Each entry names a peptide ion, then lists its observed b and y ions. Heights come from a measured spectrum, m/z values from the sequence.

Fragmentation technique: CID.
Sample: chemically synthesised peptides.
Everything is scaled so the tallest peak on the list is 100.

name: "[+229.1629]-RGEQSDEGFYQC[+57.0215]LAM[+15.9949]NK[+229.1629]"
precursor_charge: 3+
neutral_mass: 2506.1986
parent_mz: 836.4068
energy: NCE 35
mz: [376.276, 451.730, 490.319, 491.257, 516.251, 544.762, 572.335, 618.296, 637.354, 700.394, 708.391, 763.857, 821.475, 843.873, 900.415, 902.453, 935.933, 981.506, 1009.451, 1031.495, 1066.472, 1109.564, 1235.585, 1398.649, 1476.718, 1526.707, 1605.760]
I: [13, 100, 33, 7, 27, 7, 7, 27, 33, 47, 60, 60, 27, 33, 93, 27, 60, 27, 33, 7, 20, 13, 13, 13, 7, 7, 20]
label: ["y1", "b6^2", "y2", "y6^2", "b7^2", "b8^2", "b3", "b9^2", "y3", "b4", "y4", "b11^2", "y5", "b12^2", "b13^2", "b6", "b14^2", "y6", "b15^2", "b7", "b16^2", "y7", "b9", "b10", "y10", "b11", "y11"]

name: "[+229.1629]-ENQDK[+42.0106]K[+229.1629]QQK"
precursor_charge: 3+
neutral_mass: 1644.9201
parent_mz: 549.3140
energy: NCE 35
mz: [275.171, 359.213, 380.748, 403.230, 443.727, 465.800, 473.256, 523.314, 587.343, 601.314, 622.356, 644.365, 686.385, 716.341, 750.415, 760.488, 886.447, 930.593]
I: [2, 5, 5, 8, 6, 100, 7, 11, 2, 7, 74, 10, 58, 47, 42, 13, 5, 2]
label: ["y2", "b1", "y4^2", "y3", "b5^2", "y5^2", "b2", "y6^2", "y7^2", "b3", "b6^2", "y8^2", "b7^2", "b4", "b8^2", "y4", "b5", "y5"]

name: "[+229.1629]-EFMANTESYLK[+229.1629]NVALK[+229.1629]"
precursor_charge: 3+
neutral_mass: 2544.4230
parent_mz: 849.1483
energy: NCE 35
mz: [359.213, 376.276, 489.360, 506.281, 560.397, 565.887, 622.429, 637.322, 659.465, 703.960, 708.359, 747.476, 773.508, 811.998, 862.522, 886.968, 919.543, 923.449, 943.990, 955.062, 993.524, 1020.582, 1029.042, 1052.492, 1085.585, 1094.116, 1130.766, 1139.524, 1243.850, 1302.587, 1415.671]
I: [38, 100, 46, 38, 62, 31, 31, 54, 31, 38, 38, 92, 100, 69, 15, 54, 23, 15, 62, 62, 62, 92, 62, 38, 92, 54, 23, 15, 8, 15, 15]
label: ["b1", "y1", "y2", "b2", "y3", "y6^2", "y7^2", "b3", "y4", "y8^2", "b4", "y9^2", "y5", "y10^2", "y11^2", "b11^2", "y12^2", "b6", "b12^2", "y13^2", "b13^2", "y14^2", "b14^2", "b7", "b15^2", "y15^2", "y6", "b8", "y7", "b9", "b10"]

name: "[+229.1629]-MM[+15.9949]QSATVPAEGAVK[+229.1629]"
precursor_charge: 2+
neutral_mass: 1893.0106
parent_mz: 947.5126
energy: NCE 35
mz: [376.276, 603.403, 895.422, 900.535, 994.490, 999.604, 1100.651, 1171.688, 1258.720]
I: [19, 12, 19, 100, 31, 6, 12, 6, 6]
label: ["y1", "y4", "b6", "y7", "b7", "y8", "y9", "y10", "y11"]

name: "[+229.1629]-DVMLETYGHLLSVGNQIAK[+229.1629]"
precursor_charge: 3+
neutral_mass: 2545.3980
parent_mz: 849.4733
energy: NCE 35
mz: [345.197, 376.276, 430.264, 444.266, 447.313, 523.314, 560.397, 575.306, 636.398, 638.316, 688.390, 694.858, 704.927, 733.438, 751.400, 794.916, 802.498, 814.970, 817.433, 859.520, 865.494, 872.961, 918.480, 930.015, 958.588, 986.557, 994.011, 1045.620, 1050.553, 1052.077, 1081.544, 1086.072, 1101.611, 1138.565, 1158.704, 1271.788, 1275.624, 1388.708, 1501.792]
I: [3, 19, 2, 2, 27, 1, 19, 4, 2, 58, 14, 100, 5, 4, 88, 28, 19, 5, 39, 60, 4, 18, 7, 18, 25, 4, 40, 47, 29, 17, 8, 23, 2, 27, 32, 8, 5, 2, 2]
label: ["b1", "y1", "y6^2", "b2", "y2", "y8^2", "y3", "b3", "y10^2", "b9^2", "b4", "b10^2", "y11^2", "y12^2", "b11^2", "b12^2", "y5", "y13^2", "b5", "y6", "y14^2", "b14^2", "b6", "y15^2", "y7", "y16^2", "b16^2", "y8", "b17^2", "y17^2", "b7", "b18^2", "y18^2", "b8", "y9", "y10", "b9", "b10", "b11"]

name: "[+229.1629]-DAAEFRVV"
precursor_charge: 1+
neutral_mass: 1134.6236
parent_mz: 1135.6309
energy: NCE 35
mz: [487.271, 520.324, 616.314, 720.404, 763.382, 791.441, 919.484, 1018.552]
I: [2, 19, 4, 1, 3, 100, 11, 7]
label: ["b3", "y4", "b4", "y6", "b5", "y7", "b6", "b7"]

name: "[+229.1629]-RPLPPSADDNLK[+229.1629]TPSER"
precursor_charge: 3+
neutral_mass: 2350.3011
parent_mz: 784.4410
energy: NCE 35
mz: [386.271, 473.780, 488.246, 530.322, 532.309, 587.343, 589.294, 589.822, 596.408, 644.857, 646.843, 693.461, 702.370, 703.385, 737.889, 878.457, 882.014, 932.538, 946.552, 983.526, 1024.581, 1059.636, 1063.610, 1089.102, 1173.679, 1178.637]
I: [17, 6, 6, 3, 9, 100, 9, 14, 6, 49, 9, 6, 9, 6, 11, 43, 6, 6, 6, 51, 3, 3, 34, 34, 6, 31]
label: ["b1", "y6^2", "y4", "y7^2", "b8^2", "y8^2", "y5", "b9^2", "b3", "y9^2", "b10^2", "b4", "y10^2", "b11^2", "y11^2", "y14^2", "b12^2", "b13^2", "y6", "y16^2", "b15^2", "y7", "b8", "b16^2", "y8", "b9"]

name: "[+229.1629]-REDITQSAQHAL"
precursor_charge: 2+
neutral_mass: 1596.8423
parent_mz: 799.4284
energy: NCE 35
mz: [340.198, 386.271, 468.257, 484.762, 486.769, 515.314, 530.285, 539.294, 565.804, 606.796, 626.326, 629.833, 630.341, 698.363, 733.881, 743.425, 754.384, 844.473, 855.432, 968.516, 972.531, 1059.563, 1083.543, 1130.600, 1212.585, 1258.659]
I: [8, 4, 2, 1, 2, 3, 2, 4, 6, 4, 9, 25, 43, 100, 92, 33, 13, 3, 7, 16, 9, 3, 4, 8, 3, 30]
label: ["y3", "b1", "y4", "y9^2", "b6^2", "b2", "b7^2", "y5", "b8^2", "y11^2", "y6", "b9^2", "b3", "b10^2", "b11^2", "b4", "y7", "b5", "y8", "y9", "b6", "b7", "y10", "b8", "y11", "b9"]